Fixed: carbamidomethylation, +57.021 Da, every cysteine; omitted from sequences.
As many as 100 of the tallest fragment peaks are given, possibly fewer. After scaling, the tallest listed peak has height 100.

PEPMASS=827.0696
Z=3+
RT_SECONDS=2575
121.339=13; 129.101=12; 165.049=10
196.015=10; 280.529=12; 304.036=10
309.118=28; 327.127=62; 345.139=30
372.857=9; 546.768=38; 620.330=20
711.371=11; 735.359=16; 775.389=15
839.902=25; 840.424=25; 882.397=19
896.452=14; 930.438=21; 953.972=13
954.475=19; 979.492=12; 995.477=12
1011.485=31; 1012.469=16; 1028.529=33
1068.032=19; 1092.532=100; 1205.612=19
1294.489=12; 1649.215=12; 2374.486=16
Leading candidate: ESQLDDLEESKLPLM(ox)DTSSAVR
Match probability: 0.99
PTMs: oxidation on M15
Molecular formula: C102H171N27O42S
Theoretical neutral mass: 2478.1796 Da
Error: +3.0 ppm
Bond coverage: 11 of 21
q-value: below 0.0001
Protein's organism: Caenorhabditis elegans
Neutral mass: 2478.187 Da
Ion assignments: 327.127 b3-H2O, 345.139 b3, 546.768 y10(2+), 620.330 y6, 735.359 y7, 775.389 y14(2+), 882.397 y8, 896.452 y16(2+), 930.438 b16(2+), 953.972 y17(2+), 954.475 y17(2+)+i, 995.477 y9, 1011.485 y18(2+), 1028.529 y10-CH4SO, 1068.032 y19(2+), 1092.532 y10, 1205.612 y11

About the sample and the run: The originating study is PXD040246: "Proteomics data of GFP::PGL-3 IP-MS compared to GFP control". Sample source (organism): Caenorhabditis elegans. Proteins were cut into peptides with trypsin. The measurements used Orbitrap Exploris 480 as the mass spectrometer and HCD for fragmentation.